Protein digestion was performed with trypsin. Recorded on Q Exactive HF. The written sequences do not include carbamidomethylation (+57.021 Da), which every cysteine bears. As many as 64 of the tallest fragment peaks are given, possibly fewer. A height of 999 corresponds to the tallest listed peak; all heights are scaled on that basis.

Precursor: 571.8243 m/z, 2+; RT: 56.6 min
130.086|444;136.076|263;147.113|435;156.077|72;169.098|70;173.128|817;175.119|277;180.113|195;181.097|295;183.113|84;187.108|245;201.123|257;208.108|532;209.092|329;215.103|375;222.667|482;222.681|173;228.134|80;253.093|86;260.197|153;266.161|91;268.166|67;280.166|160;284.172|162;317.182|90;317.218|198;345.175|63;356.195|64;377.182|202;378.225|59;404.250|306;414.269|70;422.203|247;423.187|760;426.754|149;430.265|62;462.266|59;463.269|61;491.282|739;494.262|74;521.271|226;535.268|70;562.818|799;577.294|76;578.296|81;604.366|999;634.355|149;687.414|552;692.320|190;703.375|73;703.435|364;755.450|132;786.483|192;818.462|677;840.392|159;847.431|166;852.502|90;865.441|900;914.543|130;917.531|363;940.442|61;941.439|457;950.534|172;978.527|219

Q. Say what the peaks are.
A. y1 147.11 | y2 260.20 | y3 317.22 | y4 404.25 | y5 491.28 | y6 604.37 | y7 703.44 | y8 818.46 | y9 917.53 | y1-NH3 130.09 | b2-H2O 208.11 | b2-NH3 209.09 | b4-H2O 422.20 | b4-NH3 423.19 | b5-H2O 521.27 | b6-H2O 634.36 | b9-H2O 865.44 | b10-H2O 978.53 | precursor-H2O(2+) 562.82 | int IS-CO 173.13 | int IS-H2O 183.11 | int VD-CO 187.11 | int IS 201.12 | int VD 215.10 | int ISSG 345.18

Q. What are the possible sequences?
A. QPVDVISSGIK
Certainty: almost certain